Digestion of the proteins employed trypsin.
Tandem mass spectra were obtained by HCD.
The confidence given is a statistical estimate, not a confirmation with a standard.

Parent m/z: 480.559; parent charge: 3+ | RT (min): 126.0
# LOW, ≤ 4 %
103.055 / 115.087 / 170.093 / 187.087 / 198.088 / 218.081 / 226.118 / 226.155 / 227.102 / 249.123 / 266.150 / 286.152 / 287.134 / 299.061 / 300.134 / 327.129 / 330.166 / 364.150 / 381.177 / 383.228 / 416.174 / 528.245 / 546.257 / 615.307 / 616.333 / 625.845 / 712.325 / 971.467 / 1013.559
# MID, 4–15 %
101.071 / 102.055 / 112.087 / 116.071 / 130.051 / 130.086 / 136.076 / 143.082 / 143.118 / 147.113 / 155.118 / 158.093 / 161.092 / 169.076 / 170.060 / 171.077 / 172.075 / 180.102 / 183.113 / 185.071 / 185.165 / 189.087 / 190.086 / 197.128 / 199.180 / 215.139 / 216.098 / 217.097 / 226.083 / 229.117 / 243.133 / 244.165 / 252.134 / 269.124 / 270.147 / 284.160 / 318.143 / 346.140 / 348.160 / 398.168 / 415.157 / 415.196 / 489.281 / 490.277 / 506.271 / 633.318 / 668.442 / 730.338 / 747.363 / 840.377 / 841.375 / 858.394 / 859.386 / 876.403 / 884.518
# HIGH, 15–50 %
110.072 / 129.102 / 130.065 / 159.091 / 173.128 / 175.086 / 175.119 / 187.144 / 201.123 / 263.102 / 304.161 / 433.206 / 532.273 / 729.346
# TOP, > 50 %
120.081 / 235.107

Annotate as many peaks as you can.
ion	m/z
immonium E	102.055
immonium R-17	112.087
immonium F	120.081
y1-17	158.093
int. TS-28	161.092
int. TS-18	171.077
int. SL-28	173.128
y1	175.119
int. SL-18	183.113
int. TS	189.087
int. NT-18	198.088
int. SL	201.123
int. LE-28	215.139
int. NT	216.098
int. VE	229.117
a2	235.107
int. LE	243.133
int. FT	249.123
b2	263.102
y2-18	286.152
y2-17	287.134
y2	304.161
int. SLE	330.166
b3-18	346.140
b3	364.150
y3-18	415.196
y3-17	416.174
y3	433.206
y4	532.273
b5-18	546.257
y5-18	615.307
y5	633.318
y6-18	729.346
y6-17	730.338
y6	747.363
y7-18	858.394
y7-17	859.386
y7	876.403

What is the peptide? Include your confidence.
DFTSLENTVEER (0.99)

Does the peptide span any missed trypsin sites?
No missed sites.

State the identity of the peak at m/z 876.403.
Peak m/z 876.403 -> y7: the last 7 residues (ENTVEER), charge 1+.